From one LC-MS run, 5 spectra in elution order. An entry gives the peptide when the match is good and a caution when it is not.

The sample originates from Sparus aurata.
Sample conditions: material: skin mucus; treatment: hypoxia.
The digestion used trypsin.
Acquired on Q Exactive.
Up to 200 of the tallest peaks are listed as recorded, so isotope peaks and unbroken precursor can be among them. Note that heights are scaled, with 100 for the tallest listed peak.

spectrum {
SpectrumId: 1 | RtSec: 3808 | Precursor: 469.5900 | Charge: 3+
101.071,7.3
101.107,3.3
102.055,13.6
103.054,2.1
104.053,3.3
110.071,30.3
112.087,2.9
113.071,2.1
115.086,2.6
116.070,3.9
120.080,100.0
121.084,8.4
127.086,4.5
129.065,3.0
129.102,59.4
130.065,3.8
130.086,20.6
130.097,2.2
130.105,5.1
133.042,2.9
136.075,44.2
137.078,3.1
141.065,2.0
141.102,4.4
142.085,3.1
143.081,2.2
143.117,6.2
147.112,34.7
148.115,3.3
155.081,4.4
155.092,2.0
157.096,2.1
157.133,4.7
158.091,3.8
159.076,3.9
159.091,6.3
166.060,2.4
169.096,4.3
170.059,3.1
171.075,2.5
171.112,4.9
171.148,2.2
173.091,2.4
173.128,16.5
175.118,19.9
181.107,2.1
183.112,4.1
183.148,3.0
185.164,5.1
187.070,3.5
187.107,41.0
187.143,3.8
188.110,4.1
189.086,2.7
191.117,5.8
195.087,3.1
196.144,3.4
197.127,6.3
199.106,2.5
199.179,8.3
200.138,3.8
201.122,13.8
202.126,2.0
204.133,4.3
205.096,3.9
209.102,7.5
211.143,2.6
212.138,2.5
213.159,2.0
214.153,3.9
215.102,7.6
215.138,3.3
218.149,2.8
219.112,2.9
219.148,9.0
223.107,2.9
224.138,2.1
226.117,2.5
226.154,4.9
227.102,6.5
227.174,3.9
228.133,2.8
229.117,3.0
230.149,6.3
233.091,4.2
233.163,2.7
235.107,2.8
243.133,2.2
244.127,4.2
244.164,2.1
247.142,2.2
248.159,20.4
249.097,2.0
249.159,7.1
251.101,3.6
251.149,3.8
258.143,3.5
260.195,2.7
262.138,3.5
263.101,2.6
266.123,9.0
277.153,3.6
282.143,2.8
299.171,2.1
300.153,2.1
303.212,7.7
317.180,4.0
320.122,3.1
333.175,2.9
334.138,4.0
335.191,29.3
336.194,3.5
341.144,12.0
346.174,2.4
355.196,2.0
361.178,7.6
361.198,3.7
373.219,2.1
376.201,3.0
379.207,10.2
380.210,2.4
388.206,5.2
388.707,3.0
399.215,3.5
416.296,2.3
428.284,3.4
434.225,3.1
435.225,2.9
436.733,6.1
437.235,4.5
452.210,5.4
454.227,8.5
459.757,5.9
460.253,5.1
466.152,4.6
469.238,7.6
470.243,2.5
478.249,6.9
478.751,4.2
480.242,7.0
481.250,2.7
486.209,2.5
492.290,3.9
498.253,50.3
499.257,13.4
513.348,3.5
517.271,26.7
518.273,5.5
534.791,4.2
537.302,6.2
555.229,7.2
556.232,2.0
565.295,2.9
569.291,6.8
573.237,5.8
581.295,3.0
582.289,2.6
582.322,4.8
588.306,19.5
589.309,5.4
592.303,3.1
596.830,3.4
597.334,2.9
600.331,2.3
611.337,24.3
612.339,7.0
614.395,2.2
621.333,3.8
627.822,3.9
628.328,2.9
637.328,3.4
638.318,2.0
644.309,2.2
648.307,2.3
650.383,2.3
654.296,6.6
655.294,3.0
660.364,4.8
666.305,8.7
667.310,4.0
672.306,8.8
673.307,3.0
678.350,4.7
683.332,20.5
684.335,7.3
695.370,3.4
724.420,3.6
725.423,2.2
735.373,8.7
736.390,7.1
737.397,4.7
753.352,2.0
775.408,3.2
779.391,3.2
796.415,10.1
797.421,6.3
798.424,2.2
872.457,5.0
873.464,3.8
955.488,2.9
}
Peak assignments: 147.112 y1 +K, 248.159 y2 +T, 335.191 y3 +S, 498.253 y4 +Y, 611.337 y5 +L, 724.420 y6 +L, 596.830 y10++, 215.102 b2 +DV, 569.291 b5 +KPE, 683.332 b6 +N, 796.415 b7 +L, 129.102 y1-H2O, 130.086 y1-NH3, 230.149 y2-H2O, 116.070 y2-NH3++, 317.180 y3-H2O, 480.242 y4-H2O, 666.305 b6-NH3, 779.391 b7-NH3, 187.107 a2, 341.144 internal-PEN, 355.196 internal-KPE, 454.227 internal-PENL, 469.238 internal-KPEN, 101.107 K immonium, 102.055 E immonium, 136.075 Y immonium, 137.078 Y immonium iso1, 148.115 y1 iso1, 188.110 a2 iso1, 336.194 y3 iso1, 470.243 internal-KPEN iso1, 481.250 y4-H2O iso1, 499.257 y4 iso1, 597.334 y10++ iso1, 612.339 y5 iso1, 667.310 b6-NH3 iso1, 684.335 b6 iso1, 725.423 y6 iso1
Peptide call: DVKPENLLYSTK
Assignment confidence: 99%
Lower-ranked matches: -
Calculated mass: 1405.7453 Da
Precursor mass error: +2.0 ppm
Intensity explained: 38%
Cleavages seen: 8 of 11
Observed mass: 1405.748 Da
Another precursor seems to contribute: HQLLEADISAHEDRLK [z=4] - 260.195 y2, 266.123 b2, 379.207 b3, 416.296 y3, 492.290 b4, 621.333 b5, 660.364 y5, 797.421 y6, 955.488 y8

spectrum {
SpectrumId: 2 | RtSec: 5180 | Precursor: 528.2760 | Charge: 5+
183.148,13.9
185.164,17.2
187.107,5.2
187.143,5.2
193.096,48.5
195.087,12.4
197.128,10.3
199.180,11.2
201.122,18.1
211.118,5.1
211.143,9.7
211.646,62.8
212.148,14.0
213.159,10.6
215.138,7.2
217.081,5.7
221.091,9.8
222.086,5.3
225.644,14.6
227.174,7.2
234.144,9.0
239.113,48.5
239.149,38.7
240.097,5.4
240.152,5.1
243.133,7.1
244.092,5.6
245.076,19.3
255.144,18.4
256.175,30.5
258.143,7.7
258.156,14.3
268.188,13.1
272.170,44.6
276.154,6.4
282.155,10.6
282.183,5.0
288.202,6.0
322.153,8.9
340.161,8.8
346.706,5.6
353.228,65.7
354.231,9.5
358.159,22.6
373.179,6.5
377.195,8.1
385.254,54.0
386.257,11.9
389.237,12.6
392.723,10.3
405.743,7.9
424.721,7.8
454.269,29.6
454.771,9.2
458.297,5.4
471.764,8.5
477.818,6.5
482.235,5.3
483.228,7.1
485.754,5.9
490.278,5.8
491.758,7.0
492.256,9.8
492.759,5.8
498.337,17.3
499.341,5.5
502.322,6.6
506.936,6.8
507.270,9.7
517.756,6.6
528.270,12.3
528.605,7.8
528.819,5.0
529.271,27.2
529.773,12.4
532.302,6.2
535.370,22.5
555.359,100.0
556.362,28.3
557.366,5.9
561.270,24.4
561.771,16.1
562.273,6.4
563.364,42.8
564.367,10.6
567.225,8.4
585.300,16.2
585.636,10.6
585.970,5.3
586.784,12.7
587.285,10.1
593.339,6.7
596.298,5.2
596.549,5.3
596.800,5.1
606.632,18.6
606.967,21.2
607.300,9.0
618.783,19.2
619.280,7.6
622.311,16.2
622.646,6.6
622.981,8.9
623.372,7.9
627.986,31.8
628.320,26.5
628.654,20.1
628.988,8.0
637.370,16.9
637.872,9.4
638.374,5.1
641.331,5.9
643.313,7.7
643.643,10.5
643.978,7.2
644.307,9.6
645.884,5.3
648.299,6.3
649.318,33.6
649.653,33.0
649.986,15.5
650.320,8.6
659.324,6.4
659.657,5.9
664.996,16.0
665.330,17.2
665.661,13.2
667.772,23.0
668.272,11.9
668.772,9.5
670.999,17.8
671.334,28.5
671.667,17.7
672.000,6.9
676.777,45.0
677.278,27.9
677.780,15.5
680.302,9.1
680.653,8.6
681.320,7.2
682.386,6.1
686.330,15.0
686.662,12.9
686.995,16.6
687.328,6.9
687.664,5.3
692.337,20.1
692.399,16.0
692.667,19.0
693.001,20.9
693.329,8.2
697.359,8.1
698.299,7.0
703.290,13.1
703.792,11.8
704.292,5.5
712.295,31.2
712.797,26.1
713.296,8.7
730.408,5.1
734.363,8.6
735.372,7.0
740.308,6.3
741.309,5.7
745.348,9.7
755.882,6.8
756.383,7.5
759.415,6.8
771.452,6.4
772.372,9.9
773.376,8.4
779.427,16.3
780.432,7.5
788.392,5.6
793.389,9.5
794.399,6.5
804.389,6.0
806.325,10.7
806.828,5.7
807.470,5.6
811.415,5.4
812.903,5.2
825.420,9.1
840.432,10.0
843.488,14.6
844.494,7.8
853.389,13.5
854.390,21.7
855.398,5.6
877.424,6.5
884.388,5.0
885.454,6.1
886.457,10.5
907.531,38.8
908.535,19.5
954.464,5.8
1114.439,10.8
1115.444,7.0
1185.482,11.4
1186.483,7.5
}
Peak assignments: 322.153 y2 +M(ox)R, 692.337 y5 +LQE, 424.721 y6++ +R, 482.235 y7++ +D, 517.756 y8++ +A, 561.270 y9++ +S, 618.783 y10++ +D, 606.632 y15+++, 649.318 y16+++ +Q, 256.175 b2 +VR, 353.228 b3 +P, 225.644 b4++ +P, 563.364 b5 +L, 282.183 b5++, 692.399 b6 +E, 346.706 b6++, 532.302 b9++ +QSR, 637.370 b11++ +PL, 258.156 y2-CH4SO, 392.723 y6-CH4SO++, 485.754 y8-CH4SO++, 529.271 y9-CH4SO++, 586.784 y10-CH4SO++, 239.149 b2-NH3, 886.457 b16-H2O++, 535.370 a5, 528.270 p^5, 240.152 b2-NH3 iso1, 354.231 b3 iso1, 529.773 y9-CH4SO++ iso1, 561.771 y9++ iso1, 562.273 y9++ iso2, 564.367 b5 iso1, 587.285 y10-CH4SO++ iso1, 606.967 y15+++ iso1, 607.300 y15+++ iso2, 619.280 y10++ iso1, 637.872 b11++ iso1, 638.374 b11++ iso2, 649.653 y16+++ iso1, 649.986 y16+++ iso2, 650.320 y16+++ iso3
Peptide call: VRPPLEQSRPLQDSADRLQEM(ox)R
Assignment confidence: 99%
Lower-ranked matches: -
Calculated mass: 2636.3453 Da
Precursor mass error: -0.6 ppm
Intensity explained: 25%
Cleavages seen: 15 of 21
Observed mass: 2636.344 Da
Another precursor seems to contribute: THTMEGNLHDTDAMGIIPR [z=4] - 239.113 b2, 272.170 y2, 340.161 b3, 385.254 y3, 498.337 y4, 555.359 y5, 884.388 b8

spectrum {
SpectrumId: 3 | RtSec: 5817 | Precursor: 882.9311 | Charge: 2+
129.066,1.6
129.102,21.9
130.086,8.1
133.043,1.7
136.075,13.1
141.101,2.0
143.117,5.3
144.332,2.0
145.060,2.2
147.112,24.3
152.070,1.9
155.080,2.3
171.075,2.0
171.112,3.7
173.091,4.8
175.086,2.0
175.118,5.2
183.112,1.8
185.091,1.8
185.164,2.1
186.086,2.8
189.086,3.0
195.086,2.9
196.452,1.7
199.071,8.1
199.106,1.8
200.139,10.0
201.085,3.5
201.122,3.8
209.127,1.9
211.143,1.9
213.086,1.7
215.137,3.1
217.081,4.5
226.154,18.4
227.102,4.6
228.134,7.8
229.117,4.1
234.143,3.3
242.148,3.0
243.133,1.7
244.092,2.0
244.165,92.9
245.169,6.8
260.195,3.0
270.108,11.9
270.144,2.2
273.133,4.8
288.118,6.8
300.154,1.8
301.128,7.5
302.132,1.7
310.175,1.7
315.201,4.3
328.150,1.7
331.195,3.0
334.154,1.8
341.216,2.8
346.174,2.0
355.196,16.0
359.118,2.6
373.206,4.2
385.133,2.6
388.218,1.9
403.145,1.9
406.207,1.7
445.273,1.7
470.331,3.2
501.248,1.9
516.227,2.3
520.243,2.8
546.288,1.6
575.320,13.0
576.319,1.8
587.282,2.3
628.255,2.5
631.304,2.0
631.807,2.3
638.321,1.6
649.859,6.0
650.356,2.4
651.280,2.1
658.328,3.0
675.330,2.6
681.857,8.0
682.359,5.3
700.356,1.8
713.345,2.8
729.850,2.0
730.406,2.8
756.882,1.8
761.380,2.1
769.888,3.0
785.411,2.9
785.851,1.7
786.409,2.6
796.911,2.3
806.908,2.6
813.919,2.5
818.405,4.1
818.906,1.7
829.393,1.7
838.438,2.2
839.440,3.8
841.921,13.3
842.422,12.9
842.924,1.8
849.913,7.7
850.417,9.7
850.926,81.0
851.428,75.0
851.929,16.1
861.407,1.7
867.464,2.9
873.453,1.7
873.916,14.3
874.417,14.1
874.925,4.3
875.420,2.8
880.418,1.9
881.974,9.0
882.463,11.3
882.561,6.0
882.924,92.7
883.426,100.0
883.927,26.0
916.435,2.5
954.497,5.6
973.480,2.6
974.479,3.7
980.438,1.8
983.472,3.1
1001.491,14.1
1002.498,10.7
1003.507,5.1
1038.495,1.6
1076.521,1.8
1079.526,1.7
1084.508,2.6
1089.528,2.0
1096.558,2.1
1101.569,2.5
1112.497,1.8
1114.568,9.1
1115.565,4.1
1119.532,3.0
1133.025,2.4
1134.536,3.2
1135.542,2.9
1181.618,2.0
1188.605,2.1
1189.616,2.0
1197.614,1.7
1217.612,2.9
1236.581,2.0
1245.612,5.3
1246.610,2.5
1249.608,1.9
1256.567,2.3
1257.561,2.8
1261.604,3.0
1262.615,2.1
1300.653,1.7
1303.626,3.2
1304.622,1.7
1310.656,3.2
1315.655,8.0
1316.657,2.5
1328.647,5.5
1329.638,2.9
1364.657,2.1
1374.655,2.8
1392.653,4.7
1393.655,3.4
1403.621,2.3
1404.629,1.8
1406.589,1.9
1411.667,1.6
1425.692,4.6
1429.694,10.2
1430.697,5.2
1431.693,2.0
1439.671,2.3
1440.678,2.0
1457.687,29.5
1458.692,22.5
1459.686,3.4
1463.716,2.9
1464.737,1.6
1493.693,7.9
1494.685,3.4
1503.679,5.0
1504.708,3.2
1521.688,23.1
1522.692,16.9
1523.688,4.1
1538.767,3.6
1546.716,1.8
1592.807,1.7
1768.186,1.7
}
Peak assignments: 147.112 y1 +K, 244.165 y2 +P, 373.206 y3 +E, 520.243 y4 +M(ox), 651.280 y5 +M, 980.438 y8 +SEL, 681.857 y11++ +LLR, 818.405 y14++ +ASD, 201.085 b2 +EA, 288.118 b3 +S, 403.145 b4 +D, 516.227 b5 +L, 785.411 b7 +LR, 1001.491 b9 +SE, 501.248 b9++, 1114.568 b10 +L, 1245.612 b11 +M, 1392.653 b12 +M(ox), 1521.688 b13 +E, 129.102 y1-H2O, 130.086 y1-NH3, 226.154 y2-H2O, 355.196 y3-H2O, 587.282 y5-CH4SO, 649.859 y11-CH4SO++, 786.409 y14-CH4SO++, 270.108 b3-H2O, 385.133 b4-H2O, 983.472 b9-H2O, 1096.558 b10-H2O, 1328.647 b12-CH4SO, 1457.687 b13-CH4SO, 1503.679 b13-H2O, 173.091 a2, 1217.612 a11, 1364.657 a12, 1493.693 a13, 850.926 p-CH4SO++, 873.916 p-H2O++, 882.924 p++, 245.169 y2 iso1, 650.356 y11-CH4SO++ iso1, 682.359 y11++ iso1, 818.906 y14++ iso1, 851.428 p-CH4SO++ iso1, 851.929 p-CH4SO++ iso2, 874.417 p-H2O++ iso1, 874.925 p-H2O++ iso2, 875.420 p-H2O++ iso3, 883.426 p++ iso1, 883.927 p++ iso2, 1002.498 b9 iso1, 1003.507 b9 iso2, 1115.565 b10 iso1, 1246.610 b11 iso1, 1393.655 b12 iso1, 1458.692 b13-CH4SO iso1, 1459.686 b13-CH4SO iso2, 1494.685 a13 iso1, 1522.692 b13 iso1, 1523.688 b13 iso2
Peptide call: EASDLLRSELMM(ox)EPK
Assignment confidence: 90%
Lower-ranked matches: EASDLLRSELM(ox)MEPK - 10%
Calculated mass: 1763.8434 Da
Precursor mass error: +2.4 ppm
Intensity explained: 66%
Cleavages seen: 12 of 14
Observed mass: 1763.848 Da

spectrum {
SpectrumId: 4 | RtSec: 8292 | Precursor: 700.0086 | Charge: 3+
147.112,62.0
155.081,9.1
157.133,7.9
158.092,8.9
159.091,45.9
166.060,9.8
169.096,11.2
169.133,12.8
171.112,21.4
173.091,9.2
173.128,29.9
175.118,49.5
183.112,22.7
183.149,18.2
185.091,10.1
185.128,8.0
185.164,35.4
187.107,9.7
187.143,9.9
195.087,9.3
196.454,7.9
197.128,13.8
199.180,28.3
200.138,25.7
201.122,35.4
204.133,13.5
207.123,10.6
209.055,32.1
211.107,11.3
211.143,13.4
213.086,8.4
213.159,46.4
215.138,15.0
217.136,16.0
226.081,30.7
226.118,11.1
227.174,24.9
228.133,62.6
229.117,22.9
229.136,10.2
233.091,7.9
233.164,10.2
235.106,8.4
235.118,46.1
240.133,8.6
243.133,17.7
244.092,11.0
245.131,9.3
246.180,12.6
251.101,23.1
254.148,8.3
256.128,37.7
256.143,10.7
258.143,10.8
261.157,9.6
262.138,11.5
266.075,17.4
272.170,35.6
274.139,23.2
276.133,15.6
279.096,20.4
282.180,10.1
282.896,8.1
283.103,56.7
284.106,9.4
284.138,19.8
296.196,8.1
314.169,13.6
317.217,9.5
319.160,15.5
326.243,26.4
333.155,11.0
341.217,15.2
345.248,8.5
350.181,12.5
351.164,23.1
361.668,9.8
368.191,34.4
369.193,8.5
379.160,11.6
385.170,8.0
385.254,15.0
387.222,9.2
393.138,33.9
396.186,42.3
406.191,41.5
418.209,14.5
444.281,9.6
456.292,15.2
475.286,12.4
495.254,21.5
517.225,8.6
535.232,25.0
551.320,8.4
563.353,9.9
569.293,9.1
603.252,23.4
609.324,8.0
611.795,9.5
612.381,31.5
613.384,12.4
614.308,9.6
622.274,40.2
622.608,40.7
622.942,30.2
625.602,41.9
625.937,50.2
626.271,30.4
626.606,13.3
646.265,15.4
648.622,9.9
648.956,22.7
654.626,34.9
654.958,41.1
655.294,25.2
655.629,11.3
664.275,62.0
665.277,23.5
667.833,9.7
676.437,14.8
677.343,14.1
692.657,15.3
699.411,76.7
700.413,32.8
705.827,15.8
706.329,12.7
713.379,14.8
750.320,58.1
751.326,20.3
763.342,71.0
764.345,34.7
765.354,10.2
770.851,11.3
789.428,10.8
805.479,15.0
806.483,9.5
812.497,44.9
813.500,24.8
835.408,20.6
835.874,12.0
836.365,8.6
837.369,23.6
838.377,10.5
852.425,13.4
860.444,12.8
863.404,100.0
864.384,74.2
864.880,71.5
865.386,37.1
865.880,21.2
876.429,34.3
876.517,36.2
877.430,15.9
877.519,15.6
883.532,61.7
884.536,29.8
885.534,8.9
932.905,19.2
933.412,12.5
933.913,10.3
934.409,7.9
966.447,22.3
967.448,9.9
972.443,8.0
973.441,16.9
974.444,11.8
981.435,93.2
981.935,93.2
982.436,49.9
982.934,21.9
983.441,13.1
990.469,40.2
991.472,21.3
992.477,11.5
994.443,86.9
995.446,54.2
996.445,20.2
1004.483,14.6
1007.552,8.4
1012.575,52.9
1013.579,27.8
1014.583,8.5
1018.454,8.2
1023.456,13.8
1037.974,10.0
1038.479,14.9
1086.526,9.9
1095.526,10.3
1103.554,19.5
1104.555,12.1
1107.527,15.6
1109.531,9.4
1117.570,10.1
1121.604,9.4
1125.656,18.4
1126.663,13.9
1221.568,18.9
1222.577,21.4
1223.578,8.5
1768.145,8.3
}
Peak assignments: none made
Peptide call: no peptide assigned
Observed mass: 2097.004 Da

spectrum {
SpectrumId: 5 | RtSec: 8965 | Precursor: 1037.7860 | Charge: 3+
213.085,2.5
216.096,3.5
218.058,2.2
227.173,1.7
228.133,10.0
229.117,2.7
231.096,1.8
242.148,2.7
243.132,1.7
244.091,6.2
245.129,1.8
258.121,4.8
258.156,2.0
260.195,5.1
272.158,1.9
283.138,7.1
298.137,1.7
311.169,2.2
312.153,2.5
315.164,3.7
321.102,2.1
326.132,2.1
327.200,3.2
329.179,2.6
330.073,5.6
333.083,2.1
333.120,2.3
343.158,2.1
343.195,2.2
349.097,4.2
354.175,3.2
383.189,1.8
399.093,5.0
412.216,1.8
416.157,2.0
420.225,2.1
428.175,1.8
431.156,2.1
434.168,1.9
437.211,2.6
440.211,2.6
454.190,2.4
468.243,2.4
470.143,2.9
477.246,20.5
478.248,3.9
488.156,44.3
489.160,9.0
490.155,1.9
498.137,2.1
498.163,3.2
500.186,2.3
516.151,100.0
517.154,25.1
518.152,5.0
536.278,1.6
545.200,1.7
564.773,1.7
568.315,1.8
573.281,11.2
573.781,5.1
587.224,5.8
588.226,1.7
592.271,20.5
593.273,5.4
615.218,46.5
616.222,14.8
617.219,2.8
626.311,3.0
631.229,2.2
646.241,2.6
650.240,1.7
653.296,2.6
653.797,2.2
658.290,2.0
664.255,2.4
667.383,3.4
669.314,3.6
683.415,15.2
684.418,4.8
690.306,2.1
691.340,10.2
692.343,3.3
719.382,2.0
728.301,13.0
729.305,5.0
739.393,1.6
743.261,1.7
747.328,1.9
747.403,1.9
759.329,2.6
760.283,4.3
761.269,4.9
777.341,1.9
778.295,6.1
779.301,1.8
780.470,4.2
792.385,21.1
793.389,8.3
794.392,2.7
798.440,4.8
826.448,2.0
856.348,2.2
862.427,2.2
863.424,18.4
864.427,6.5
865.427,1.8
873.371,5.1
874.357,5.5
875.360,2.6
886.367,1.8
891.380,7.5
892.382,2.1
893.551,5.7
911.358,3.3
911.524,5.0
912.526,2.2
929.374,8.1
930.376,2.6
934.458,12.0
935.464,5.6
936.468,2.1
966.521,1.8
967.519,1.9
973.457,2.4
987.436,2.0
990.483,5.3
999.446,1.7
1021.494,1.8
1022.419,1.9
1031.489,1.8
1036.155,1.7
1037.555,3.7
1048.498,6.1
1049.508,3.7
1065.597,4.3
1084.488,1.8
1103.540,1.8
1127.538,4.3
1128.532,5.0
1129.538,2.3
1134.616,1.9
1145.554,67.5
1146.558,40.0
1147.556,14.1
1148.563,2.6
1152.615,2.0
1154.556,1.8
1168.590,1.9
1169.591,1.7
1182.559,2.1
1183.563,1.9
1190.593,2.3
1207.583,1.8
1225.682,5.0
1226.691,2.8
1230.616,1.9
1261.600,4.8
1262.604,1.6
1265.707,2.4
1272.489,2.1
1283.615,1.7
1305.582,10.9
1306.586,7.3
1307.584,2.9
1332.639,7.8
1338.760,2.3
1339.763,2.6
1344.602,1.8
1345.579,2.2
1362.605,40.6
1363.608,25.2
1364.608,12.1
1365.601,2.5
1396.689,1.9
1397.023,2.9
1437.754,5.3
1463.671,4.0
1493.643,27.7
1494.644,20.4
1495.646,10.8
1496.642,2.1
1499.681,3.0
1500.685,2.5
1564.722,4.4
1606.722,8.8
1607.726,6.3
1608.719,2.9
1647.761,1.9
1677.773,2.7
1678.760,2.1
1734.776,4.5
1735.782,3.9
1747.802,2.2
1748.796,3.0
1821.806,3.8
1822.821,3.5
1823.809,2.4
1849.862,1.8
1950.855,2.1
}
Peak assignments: none made
Peptide call: unassigned
Observed mass: 3110.336 Da